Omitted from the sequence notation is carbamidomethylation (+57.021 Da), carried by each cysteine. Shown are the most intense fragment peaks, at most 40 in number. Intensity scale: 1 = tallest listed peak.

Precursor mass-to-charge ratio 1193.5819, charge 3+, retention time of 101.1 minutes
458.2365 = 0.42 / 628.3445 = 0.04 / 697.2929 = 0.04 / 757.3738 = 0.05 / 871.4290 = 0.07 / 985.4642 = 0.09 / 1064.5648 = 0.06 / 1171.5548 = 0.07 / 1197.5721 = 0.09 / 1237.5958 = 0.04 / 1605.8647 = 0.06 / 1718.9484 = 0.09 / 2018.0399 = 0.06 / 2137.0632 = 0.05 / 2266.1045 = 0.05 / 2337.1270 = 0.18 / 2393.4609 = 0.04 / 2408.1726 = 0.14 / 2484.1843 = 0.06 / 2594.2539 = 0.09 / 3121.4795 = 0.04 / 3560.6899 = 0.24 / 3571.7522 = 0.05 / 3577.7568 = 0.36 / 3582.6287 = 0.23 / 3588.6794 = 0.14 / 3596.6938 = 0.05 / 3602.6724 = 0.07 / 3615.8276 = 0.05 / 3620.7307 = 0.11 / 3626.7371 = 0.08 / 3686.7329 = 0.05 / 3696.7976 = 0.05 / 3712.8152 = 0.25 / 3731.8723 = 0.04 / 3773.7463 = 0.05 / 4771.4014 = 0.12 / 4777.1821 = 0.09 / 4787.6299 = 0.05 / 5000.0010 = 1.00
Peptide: VPIPVTDNLDPLSMLIDDADMAAWNNEGLPADR [90%]
Mods: none | Formula: C155H244N40O53S2 | Precursor mass error: +4.7 ppm | Explained intensity: 30% | Bond coverage: 11 of 32 | Residues the ladder does not order: V1-D10, P11-L15, D17-M21, G28-L29, P30-R33
Peak labels: 458.24 y_4+; 628.34 y_6+; 757.37 y_7+; 871.43 y_8+; 985.46 y_9+; 1064.56 b_10+; 1171.55 y_10+; 1605.86 b_15+; 1718.95 b_16+; 2266.10 b_21+; 2337.13 b_22+; 2408.17 b_23+; 2594.25 b_24+; 3121.48 b_29+

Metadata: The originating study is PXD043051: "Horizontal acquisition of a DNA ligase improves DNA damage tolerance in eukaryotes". This one is from Adineta vaga. Recorded for this sample: material: whole animal soluble protein extract. Proteins were proteolysed with trypsin. The measurements were made on timsTOF Pro.